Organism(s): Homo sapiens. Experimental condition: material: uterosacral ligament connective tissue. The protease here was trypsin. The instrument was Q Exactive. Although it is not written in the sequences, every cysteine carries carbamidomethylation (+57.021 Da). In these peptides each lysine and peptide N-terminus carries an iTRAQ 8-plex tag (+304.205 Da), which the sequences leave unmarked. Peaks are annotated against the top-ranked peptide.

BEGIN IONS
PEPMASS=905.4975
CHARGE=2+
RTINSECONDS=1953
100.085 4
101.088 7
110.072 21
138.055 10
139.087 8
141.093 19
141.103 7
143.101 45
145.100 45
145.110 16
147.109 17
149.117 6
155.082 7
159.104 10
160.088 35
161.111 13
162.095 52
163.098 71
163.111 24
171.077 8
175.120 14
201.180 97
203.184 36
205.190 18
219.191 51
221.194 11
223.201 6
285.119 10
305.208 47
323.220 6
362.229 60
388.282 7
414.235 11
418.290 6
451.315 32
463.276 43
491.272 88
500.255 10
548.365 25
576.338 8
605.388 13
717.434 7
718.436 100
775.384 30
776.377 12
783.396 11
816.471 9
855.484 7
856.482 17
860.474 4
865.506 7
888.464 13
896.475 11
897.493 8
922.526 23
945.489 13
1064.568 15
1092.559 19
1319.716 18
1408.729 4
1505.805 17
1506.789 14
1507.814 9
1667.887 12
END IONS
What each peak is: 285.119 internal-P[+15.9949]GN | 305.208 intact tag | 362.229 b1 | 451.315 y1 | 463.276 a2 | 491.272 b2 | 548.365 y2 | 605.388 y3 | 718.436 y4 | 775.384 b5 | 860.474 a6 | 865.506 y5 | 888.464 b6 | 922.526 y6 | 945.489 b7 | 1092.559 b8 | 1319.716 y10
ID: GEP[+15.9949]GNIGFP[+15.9949]GPK
P(correct): 70%
Precursor neutral mass: 1808.980 Da